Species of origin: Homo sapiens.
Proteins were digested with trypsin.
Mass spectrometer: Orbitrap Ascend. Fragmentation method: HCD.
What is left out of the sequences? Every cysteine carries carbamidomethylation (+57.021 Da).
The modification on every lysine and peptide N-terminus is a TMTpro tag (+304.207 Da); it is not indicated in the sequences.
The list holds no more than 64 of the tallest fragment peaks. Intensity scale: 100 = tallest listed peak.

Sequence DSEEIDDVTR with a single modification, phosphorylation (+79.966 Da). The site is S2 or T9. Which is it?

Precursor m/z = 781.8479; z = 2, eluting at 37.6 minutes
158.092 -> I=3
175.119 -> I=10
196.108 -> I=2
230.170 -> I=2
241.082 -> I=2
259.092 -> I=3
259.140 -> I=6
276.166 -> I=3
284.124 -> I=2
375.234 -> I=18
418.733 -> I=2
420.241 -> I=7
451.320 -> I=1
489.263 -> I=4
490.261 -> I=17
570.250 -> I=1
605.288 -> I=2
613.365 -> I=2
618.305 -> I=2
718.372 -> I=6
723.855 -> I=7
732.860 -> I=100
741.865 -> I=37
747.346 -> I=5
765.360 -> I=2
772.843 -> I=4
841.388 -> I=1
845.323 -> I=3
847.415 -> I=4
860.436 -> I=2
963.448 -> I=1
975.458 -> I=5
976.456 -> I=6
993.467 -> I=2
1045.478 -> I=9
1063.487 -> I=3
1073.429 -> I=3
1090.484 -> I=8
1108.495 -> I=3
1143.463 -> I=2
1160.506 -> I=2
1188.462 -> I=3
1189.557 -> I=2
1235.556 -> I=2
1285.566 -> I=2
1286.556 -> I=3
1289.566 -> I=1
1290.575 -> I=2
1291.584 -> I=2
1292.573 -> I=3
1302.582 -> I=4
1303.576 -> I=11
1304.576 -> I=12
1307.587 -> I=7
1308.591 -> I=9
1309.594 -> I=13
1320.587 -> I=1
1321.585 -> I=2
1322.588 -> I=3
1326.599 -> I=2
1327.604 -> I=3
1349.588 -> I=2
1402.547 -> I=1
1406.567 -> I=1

Agreement with y3 at 375.234, y4 at 490.261 and y8 at 976.456 is found for S2 but not for T9. The modification lies on S2, hence DS(ph)EEIDDVTR.

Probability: 0.99
Labelled peaks: 158.092 -> y1-NH3; 175.119 -> y1; 241.082 -> internal EE-H2O; 259.092 -> internal EE; 259.140 -> y2-NH3; 276.166 -> y2; 375.234 -> y3; 420.241 -> b1; 489.263 -> b2-H3PO4; 490.261 -> y4; 605.288 -> y5; 618.305 -> b3-H3PO4; 718.372 -> y6; 732.860 -> parent-H3PO4^2; 747.346 -> b4-H3PO4; 772.843 -> parent-H2O^2; 845.323 -> b4; 847.415 -> y7; 860.436 -> b5-H3PO4; 975.458 -> b6-H3PO4; 976.456 -> y8; 1045.478 -> y9-H3PO4; 1073.429 -> b6; 1090.484 -> b7-H3PO4; 1143.463 -> y9; 1188.462 -> b7; 1189.557 -> b8-H3PO4